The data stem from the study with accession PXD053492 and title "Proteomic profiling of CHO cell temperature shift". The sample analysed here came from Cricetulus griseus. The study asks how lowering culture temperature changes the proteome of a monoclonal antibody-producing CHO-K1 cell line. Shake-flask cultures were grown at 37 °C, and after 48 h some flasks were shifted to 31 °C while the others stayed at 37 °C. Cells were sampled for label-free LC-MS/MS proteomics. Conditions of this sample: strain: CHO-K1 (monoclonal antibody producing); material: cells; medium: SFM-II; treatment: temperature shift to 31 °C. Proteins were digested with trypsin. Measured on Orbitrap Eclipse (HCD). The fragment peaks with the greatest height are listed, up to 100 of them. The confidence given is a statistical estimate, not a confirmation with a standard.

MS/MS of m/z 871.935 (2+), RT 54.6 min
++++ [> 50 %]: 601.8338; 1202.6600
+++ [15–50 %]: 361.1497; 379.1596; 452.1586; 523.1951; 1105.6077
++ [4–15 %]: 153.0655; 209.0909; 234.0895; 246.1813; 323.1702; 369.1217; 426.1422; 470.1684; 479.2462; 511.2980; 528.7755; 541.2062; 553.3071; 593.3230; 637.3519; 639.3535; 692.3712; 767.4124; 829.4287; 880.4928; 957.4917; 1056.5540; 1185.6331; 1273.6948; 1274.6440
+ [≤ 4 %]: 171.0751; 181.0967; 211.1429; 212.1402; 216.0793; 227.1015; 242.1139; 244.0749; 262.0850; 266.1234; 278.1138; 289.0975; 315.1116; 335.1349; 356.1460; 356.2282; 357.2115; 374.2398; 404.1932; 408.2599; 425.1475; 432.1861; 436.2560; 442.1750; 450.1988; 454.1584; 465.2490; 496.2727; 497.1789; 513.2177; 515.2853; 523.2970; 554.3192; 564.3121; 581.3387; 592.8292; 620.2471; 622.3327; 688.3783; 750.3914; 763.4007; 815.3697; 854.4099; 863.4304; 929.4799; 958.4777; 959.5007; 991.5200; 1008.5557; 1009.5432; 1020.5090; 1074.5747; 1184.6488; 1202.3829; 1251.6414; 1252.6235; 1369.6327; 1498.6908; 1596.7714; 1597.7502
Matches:
* (pyro)-QPC(cam)TAPPQLQQHQVK, probability 99%
PTMs: cyclisation to pyroglutamate on the N-terminus and carbamidomethylation on C3
Monoisotopic mass: 1741.8570 Da
Bond coverage: 12 of 14
Measured neutral mass: 1741.855 Da
Stretches of unproven order: Q1-P2, V14-K15
Explained peaks: 181.0967 [a2+], 209.0909 [b2+], 234.0895 [internal-C(cam)T-CO], 244.0749 [internal-C(cam)T-H2O], 246.1813 [y2+], 262.0850 [internal-C(cam)T], 266.1234 [internal-QH], 323.1702 [internal-PPQ], 356.2282 [y3-H2O+], 357.2115 [y3-NH3+], 369.1217 [b3+], 374.2398 [y3+], 436.2560 [internal-PPQL], 442.1750 [a4+], 452.1586 [b4-H2O+], 470.1684 [b4+], 496.2727 [y8-NH3++], 511.2980 [y4+], 523.1951 [b5-H2O+], 541.2062 [b5+], 553.3071 [y9++], 564.3121 [internal-PPQLQ], 593.3230 [y10-NH3++], 601.8338 [y10++], 620.2471 [b6-H2O+], 622.3327 [y5-NH3+], 637.3519 [y11++], 639.3535 [y5+], 692.3712 [internal-PPQLQQ], 750.3914 [y6-NH3+], 767.4124 [y6+], 880.4928 [y7+], 991.5200 [y8-NH3+], 1008.5557 [y8+], 1105.6077 [y9+], 1185.6331 [y10-NH3+], 1202.6600 [y10+], 1273.6948 [y11+], 1369.6327 [b12+]